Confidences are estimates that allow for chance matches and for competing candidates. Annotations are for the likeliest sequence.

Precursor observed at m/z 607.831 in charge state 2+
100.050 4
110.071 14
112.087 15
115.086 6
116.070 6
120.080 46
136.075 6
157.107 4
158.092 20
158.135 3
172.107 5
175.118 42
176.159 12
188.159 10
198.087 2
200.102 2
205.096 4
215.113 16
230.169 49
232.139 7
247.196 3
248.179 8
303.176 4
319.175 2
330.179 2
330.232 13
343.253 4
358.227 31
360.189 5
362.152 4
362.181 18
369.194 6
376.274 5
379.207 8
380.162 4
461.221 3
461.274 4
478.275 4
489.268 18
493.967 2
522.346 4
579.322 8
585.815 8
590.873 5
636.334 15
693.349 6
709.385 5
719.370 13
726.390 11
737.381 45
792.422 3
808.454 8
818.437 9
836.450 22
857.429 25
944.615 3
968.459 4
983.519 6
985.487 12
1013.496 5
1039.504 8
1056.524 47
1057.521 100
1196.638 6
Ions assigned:
ion	m/z
y1	175.118
y2	232.139
y3	379.207
y4	478.275
y5	579.322
y6	726.390
y7	857.429
b1	358.227
b2	489.268
b3	636.334
b4	737.381
b5	836.450
b6	983.519
y1-H2O	157.107
y1-NH3	158.092
y2-NH3	215.113
y3-NH3	362.181
b4-H2O	719.370
b5-H2O	818.437
a1	330.232
a2	461.274
a4	709.385
a5	808.454
internal-FG	205.096
internal-MFT-H2O	362.152
internal-MFT	380.162
Imm-R-NH3	112.087
Imm-F	120.080
whole tag	230.169
Sequence: (tmt)-QMFTVFGR 99%
Matched intensity: 59%; Backbone bonds with an ion: 7 of 7; Protein match: Trypsin-containing gene product B (trypsinB, A0A1T4JH32); Location: 326-333; Measured neutral mass: 1213.647 Da

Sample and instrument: Source organism: Nematostella vectensis. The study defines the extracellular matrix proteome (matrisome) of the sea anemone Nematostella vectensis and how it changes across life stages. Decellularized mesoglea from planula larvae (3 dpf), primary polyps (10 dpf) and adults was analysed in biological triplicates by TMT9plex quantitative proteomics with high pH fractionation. Sample conditions: material: decellularized mesoglea (extracellular matrix). Protein digestion was performed with trypsin. Instrument for these spectra: Q Exactive.